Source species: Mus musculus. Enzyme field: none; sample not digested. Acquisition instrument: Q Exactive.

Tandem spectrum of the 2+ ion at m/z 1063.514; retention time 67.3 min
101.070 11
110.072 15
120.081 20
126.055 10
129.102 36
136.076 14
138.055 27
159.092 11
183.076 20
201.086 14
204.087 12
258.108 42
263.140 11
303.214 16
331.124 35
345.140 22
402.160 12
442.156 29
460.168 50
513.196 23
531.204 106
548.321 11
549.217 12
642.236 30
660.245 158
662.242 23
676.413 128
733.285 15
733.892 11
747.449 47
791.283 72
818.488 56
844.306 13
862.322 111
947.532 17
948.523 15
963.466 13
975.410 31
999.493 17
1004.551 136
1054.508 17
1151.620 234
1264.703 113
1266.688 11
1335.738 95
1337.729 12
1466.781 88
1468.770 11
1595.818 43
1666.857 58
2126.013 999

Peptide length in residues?
20 residues in total.

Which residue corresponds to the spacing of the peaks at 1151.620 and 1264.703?
Observed difference: 113.083. Matching residue: leucine or isoleucine (L/I). Residue mass: 113.084.

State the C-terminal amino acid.
Lysine, K.

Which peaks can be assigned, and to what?
120.081 is imm F | 129.102 is y1-18 | 136.076 is imm Y | 183.076 is b2-18 | 201.086 is b2 | 258.108 is b3 | 303.214 is y2 | 331.124 is internal AGSD | 345.140 is b4 | 442.156 is b5-18 | 460.168 is b5 | 513.196 is b6-18 | 531.204 is b6 | 642.236 is b7-18 | 660.245 is b7 | 676.413 is y5 | 733.892 is y13(2+) | 747.449 is y6 | 791.283 is b8 | 818.488 is y7 | 844.306 is b9-18 | 862.322 is b9 | 947.532 is y8 | 963.466 is y18(2+) | 975.410 is b10 | 1004.551 is y9 | 1054.508 is precursor-18(2+) | 1151.620 is y10 | 1264.703 is y11 | 1335.738 is y12 | 1466.781 is y13 | 1595.818 is y14 | 1666.857 is y15 | 2126.013 is precursor

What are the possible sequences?
[Acetyl]-SAGSDAEMAIFGEAAPYLRK
Assignment confidence: 0.99
Runners-up: none close

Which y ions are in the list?
y2, y5, y6, y7, y8, y9, y10, y11, y12, y13, y14, y15 and y18.